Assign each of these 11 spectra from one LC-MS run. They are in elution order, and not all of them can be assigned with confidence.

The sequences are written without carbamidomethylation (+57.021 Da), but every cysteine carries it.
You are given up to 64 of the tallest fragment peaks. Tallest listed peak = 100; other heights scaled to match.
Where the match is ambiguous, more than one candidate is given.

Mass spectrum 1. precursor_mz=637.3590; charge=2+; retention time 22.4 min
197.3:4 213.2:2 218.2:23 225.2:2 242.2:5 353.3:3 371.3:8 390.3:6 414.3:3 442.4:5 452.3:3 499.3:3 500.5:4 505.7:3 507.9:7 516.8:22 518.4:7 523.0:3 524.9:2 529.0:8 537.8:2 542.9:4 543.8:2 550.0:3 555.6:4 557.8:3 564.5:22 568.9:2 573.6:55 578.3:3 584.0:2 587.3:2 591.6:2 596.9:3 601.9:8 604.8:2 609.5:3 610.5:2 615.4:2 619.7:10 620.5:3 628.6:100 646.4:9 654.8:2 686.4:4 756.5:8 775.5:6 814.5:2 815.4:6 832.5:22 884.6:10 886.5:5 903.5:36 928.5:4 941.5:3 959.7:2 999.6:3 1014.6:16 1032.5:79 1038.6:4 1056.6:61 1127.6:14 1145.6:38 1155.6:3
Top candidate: no reliable match

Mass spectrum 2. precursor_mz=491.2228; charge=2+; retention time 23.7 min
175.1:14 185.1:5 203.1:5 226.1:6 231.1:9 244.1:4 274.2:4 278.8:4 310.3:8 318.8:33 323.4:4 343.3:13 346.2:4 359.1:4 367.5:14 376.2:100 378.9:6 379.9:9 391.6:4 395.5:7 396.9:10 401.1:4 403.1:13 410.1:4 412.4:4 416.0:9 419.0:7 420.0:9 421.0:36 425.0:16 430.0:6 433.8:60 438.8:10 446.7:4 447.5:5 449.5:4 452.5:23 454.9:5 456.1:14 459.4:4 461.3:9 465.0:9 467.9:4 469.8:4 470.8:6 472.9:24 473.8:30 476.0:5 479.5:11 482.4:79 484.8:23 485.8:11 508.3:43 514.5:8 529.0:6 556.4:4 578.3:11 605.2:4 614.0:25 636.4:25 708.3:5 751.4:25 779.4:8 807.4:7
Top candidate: no reliable match

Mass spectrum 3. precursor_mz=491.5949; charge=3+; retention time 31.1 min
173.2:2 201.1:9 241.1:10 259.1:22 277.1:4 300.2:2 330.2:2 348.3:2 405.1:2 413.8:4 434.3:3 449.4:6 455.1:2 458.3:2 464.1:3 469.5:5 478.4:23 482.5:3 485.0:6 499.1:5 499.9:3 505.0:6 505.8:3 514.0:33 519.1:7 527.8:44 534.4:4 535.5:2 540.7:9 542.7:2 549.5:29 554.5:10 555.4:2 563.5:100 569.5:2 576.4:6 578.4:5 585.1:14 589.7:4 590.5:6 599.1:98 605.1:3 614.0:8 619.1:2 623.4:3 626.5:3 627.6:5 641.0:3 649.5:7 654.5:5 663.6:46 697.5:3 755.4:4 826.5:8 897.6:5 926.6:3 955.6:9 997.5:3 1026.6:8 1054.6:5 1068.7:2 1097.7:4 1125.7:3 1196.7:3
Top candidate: not identified

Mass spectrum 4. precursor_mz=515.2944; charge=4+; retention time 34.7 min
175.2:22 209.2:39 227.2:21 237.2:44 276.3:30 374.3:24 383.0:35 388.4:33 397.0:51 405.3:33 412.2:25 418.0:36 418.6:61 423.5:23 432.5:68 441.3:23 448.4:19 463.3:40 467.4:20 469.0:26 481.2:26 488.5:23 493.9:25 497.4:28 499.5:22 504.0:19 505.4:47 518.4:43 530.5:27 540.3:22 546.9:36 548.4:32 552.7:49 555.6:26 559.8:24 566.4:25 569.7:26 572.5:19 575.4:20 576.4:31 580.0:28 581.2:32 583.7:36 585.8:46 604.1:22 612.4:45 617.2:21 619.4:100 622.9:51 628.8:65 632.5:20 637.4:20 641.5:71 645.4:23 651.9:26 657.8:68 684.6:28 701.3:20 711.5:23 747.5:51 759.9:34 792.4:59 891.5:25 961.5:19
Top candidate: not identified

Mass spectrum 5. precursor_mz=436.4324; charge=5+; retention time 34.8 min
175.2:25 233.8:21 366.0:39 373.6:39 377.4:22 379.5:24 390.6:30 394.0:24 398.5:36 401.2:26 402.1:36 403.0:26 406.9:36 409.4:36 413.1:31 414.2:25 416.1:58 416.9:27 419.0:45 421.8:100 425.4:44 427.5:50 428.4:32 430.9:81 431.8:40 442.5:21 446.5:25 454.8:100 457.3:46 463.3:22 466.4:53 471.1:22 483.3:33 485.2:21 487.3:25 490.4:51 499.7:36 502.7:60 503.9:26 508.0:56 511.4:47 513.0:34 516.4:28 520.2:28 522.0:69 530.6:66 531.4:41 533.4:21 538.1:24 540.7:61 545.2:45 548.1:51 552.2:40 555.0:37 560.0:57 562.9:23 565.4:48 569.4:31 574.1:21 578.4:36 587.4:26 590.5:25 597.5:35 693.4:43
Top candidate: unknown

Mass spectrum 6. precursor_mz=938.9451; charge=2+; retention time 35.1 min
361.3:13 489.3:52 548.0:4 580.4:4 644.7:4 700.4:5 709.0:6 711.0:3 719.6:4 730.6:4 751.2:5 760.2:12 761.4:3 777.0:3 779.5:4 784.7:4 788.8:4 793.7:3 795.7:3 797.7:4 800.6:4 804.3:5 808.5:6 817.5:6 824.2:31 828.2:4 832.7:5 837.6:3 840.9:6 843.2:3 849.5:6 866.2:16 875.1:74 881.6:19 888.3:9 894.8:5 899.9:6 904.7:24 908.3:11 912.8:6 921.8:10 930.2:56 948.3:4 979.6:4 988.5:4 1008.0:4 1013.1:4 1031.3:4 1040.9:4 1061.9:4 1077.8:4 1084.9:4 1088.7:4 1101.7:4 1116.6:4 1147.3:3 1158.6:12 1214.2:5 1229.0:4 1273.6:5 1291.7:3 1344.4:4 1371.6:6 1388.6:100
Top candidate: unknown

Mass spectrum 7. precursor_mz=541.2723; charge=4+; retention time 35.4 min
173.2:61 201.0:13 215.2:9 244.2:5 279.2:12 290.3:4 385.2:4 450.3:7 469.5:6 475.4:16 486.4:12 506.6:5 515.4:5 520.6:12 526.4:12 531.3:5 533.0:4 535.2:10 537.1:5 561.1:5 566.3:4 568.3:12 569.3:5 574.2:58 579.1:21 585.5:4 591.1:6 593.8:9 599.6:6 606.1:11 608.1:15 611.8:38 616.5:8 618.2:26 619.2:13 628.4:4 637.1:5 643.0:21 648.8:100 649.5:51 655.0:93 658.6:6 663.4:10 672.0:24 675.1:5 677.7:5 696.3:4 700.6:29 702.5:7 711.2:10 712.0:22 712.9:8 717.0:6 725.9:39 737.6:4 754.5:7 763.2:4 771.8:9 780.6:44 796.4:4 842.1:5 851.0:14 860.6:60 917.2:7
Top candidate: none found

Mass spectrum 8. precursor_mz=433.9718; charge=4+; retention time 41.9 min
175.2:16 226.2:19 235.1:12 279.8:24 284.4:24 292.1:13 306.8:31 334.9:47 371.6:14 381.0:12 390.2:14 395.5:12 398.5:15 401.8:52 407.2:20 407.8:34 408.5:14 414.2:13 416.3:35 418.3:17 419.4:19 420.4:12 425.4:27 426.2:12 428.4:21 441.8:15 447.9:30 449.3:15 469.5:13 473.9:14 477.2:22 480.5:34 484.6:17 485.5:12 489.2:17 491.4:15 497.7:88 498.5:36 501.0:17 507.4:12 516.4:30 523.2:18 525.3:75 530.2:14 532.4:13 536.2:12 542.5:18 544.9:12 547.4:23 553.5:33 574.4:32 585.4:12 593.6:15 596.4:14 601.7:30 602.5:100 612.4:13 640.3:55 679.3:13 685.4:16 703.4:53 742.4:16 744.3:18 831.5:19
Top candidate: SGKGFYVYQEGVKDR
Reliability: 98%
Identified fragments: 497.7 -> y8++, 640.3 -> b6, 703.4 -> y6, 416.3 -> y7++, 574.4 -> y5, 547.4 -> y9++, 477.2 -> b5, 831.5 -> y7, 418.3 -> y3, 685.4 -> y6-H2O, 175.2 -> y1

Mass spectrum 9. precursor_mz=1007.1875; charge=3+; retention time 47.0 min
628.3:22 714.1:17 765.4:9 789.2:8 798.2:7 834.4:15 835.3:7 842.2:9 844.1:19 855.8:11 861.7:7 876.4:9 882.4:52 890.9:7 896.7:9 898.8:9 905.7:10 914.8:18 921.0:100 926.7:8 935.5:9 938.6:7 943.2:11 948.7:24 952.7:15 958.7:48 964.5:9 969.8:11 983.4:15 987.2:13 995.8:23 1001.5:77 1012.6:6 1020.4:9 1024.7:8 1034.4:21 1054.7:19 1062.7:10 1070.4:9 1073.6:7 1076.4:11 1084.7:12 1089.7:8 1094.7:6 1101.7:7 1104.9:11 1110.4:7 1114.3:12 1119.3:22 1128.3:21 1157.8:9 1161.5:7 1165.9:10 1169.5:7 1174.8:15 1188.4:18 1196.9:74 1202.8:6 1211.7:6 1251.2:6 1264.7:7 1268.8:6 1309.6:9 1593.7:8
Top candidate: no confident match

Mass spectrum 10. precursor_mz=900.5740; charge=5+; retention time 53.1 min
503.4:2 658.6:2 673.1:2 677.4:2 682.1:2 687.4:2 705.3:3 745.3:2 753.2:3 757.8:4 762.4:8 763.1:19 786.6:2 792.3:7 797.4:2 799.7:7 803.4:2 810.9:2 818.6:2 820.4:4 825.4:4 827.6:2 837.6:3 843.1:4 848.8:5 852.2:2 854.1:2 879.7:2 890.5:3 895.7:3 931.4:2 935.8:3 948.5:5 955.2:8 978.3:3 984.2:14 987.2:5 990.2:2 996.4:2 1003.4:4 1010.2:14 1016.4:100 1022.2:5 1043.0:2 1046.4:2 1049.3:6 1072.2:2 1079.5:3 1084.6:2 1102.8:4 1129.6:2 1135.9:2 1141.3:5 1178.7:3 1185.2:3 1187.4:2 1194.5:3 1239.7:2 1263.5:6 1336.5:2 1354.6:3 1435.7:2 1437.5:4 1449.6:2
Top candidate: unassigned

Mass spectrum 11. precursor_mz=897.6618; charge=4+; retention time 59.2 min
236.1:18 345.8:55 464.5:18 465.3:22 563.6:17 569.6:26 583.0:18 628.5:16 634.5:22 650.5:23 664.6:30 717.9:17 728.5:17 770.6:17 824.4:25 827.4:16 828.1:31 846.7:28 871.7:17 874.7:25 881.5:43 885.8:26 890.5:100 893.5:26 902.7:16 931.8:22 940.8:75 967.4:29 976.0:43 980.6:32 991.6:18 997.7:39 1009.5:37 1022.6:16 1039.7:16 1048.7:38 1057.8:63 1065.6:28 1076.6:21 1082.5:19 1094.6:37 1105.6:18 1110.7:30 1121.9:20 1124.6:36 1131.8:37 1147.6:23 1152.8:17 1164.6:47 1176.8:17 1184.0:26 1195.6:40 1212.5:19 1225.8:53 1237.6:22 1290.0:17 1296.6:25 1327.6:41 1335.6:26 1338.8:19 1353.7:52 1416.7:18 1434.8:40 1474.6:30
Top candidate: no reliable match

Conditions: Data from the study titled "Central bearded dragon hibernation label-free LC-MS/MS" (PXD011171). This one is from Pogona vitticeps. enzyme=trypsin. Tandem mass spectra were obtained on Orbitrap Fusion Lumos. Fragment m/z values are accurate only to about 0.5.